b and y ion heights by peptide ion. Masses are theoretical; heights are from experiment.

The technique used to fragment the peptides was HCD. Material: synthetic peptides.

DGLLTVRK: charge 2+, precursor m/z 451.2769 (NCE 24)
755.44,5 = b7
729.50,4 = y6
616.41,99 = y5
503.33,100 = y4
500.27,3 = b5
402.28,17 = y3
399.22,8 = b4
393.76,71 = y7++
365.25,24 = y6++
308.71,21 = y5++
303.21,6 = y2
286.14,73 = b3
173.06,8 = b2
147.11,5 = y1

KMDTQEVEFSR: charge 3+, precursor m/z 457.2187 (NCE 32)
832.39,3 = b7
766.37,13 = y6
733.32,30 = b6
637.33,31 = y5
604.28,14 = b5
538.26,100 = y4
476.22,9 = b4
409.22,57 = y3
375.17,9 = b3
367.16,2 = b6++
302.64,2 = b5++
262.15,19 = y2
260.14,3 = b2
205.11,2 = y3++
175.12,23 = y1

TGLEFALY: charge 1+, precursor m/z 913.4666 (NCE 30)
732.39,16 = b7
619.31,94 = b6
548.27,40 = b5
513.27,5 = y4
401.20,100 = b4
295.17,45 = y2
272.16,81 = b3
182.08,5 = y1
159.08,16 = b2

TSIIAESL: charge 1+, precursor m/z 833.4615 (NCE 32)
615.33,4 = b6
532.30,7 = y5
486.29,18 = b5
415.26,32 = b4
348.18,11 = y3
302.17,100 = b3
219.13,25 = y2
189.09,25 = b2
132.10,9 = y1

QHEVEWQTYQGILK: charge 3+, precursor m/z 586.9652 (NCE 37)
950.53,11 = y8
822.47,89 = y7
809.36,25 = b6
721.42,50 = y6
623.28,68 = b5
558.36,36 = y5
494.24,29 = b4
430.30,50 = y4
395.17,46 = b3
373.28,11 = y3
266.12,29 = b2
260.20,61 = y2
187.14,11 = y3++
147.11,100 = y1

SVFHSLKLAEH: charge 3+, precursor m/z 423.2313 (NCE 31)
799.45,7 = b7
797.45,61 = y7
710.42,13 = y6
597.34,14 = y5
590.83,7 = y10++
558.27,6 = b5
541.29,100 = y9++
471.24,6 = b4
469.24,27 = y4
467.76,62 = y8++
399.23,12 = y7++
356.16,23 = y3
299.17,2 = y5++
235.12,4 = y4++
187.11,39 = b2
156.08,82 = y1